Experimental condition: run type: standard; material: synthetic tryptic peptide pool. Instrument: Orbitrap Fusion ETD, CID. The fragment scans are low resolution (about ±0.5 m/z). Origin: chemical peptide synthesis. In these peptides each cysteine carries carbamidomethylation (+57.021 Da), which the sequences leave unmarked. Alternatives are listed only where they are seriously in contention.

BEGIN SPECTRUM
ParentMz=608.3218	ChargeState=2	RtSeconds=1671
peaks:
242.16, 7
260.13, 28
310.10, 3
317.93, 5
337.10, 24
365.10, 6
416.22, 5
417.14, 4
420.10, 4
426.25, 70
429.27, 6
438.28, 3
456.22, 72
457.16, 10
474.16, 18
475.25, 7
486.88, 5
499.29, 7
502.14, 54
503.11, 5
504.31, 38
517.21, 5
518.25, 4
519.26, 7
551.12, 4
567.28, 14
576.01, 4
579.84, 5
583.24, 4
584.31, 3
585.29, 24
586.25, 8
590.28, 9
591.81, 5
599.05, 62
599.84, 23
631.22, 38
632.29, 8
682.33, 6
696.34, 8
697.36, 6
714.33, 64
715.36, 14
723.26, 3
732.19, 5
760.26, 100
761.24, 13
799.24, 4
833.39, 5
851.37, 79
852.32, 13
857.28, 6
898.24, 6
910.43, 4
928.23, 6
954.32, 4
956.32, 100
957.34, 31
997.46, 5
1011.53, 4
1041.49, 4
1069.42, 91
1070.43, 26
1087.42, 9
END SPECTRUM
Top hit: (-17.03)-QPGVHEEPVLK
Confidence: confident, 99%
Mods: cyclisation to pyroglutamate on the N-terminus
Molecular formula: C55H86N14O17
Calculated monoisotopic mass: 1214.6295 Da
Mass error: -0.4 ppm
Bonds covered: 8 of 10
Precursor neutral mass: 1214.629 Da
Order taken from the database: Q1-P2, G3-V4
Labelled peaks:
260.13  y(2)
456.22  y(4)
585.29  y(5)
714.33  y(6)
851.37  y(7)
426.25  y(7)++
504.31  y(9)++
365.10  b(4)
502.14  b(5)
631.22  b(6)
760.26  b(7)
857.28  b(8)
956.32  b(9)
1069.42  b(10)
242.16  y(2)-H2O
438.28  y(4)-H2O
567.28  y(5)-H2O
696.34  y(6)-H2O
833.39  y(7)-H2O
1087.42  y(10)-NH3
337.10  a(4)
474.16  a(5)
1041.49  a(10)
599.05  precursor-H2O++
457.16  y(4) 13C
503.11  b(5) 13C
586.25  y(5) 13C
632.29  b(6) 13C
715.36  y(6) 13C
761.24  b(7) 13C
852.32  y(7) 13C
957.34  b(9) 13C
1070.43  b(10) 13C